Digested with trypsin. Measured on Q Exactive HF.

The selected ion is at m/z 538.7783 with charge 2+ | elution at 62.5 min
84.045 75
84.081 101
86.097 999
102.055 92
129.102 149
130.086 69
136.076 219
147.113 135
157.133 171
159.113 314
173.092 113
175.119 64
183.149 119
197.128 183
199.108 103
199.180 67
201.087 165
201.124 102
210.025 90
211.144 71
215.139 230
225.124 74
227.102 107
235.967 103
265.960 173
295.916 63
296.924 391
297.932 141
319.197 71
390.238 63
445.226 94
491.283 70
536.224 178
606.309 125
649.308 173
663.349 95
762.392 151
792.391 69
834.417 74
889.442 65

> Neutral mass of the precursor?
Computed: 1075.542 Da. Method: (m/z − 1.00728) × 2.

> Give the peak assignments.
147.113 → y1+
319.197 → y3+
390.238 → y4+
491.283 → y5+
606.309 → y6+
834.417 → y8+
129.102 → y1-H2O+
130.086 → y1-NH3+
201.124 → y2-NH3+
225.124 → b2-H2O+
102.055 → a1+
215.139 → a2+
84.045 → immonium E-H2O
84.081 → immonium K-NH3
86.097 → immonium L/I

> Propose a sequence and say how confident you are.
ELDLDTATAK (prob. 0.99)